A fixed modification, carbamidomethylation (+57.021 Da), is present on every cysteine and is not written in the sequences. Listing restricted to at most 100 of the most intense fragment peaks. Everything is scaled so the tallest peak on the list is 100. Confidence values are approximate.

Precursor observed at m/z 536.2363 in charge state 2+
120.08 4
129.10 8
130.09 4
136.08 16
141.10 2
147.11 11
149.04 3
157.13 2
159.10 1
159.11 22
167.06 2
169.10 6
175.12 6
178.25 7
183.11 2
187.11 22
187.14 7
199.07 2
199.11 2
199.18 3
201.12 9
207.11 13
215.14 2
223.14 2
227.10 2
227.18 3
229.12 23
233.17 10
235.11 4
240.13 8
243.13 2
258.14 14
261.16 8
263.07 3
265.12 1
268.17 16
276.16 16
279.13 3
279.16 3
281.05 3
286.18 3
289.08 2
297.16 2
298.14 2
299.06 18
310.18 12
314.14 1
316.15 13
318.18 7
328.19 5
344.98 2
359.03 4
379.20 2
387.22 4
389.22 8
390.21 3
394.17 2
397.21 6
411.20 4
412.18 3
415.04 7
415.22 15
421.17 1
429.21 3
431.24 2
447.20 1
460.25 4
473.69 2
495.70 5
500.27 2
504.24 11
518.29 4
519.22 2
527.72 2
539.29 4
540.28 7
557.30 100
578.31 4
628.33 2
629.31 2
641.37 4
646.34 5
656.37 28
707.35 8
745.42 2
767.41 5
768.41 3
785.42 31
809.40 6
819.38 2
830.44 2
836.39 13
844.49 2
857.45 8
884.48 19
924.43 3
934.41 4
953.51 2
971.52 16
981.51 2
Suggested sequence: M(+15.99)DYQELEK (90%)
PTMs: oxidation on M1
Formula: C45H70N10O18S
Calculated mass: 1070.4590 Da
Precursor neutral mass: 1070.458 Da
Residues whose order the peaks leave open: E5-L6
Explained peaks: 129.10 y1-H2O, 130.09 y1-NH3, 136.08 immonium Y, 147.11 y1, 199.07 b2-CH4SO, 258.14 y2-H2O, 263.07 b2, 276.16 y2, 500.27 y4-H2O, 504.24 prec-CH4SO++, 518.29 y4, 527.72 prec-NH3++, 628.33 y5-H2O, 629.31 y5-NH3, 646.34 y5, 809.40 y6, 924.43 y7
Probably co-isolated: VSVEVPAAGNK (2+, m/z 535.80): 187.11 b2, 286.18 b3, 318.18 y3, 389.22 y4, 415.22 b4, 460.25 y5, 557.30 y6, 656.37 y7, 785.42 y8, 884.48 y9, 971.52 y10

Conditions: The sample was obtained from Moorella thermoacetica ATCC 39073. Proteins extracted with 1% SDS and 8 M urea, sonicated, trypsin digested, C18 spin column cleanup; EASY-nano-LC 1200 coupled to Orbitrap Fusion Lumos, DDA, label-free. The sample: strain: ATCC 39073. Proteolysis was carried out with trypsin. Mass spectrometer: Orbitrap Fusion Lumos. Fragmentation method: HCD.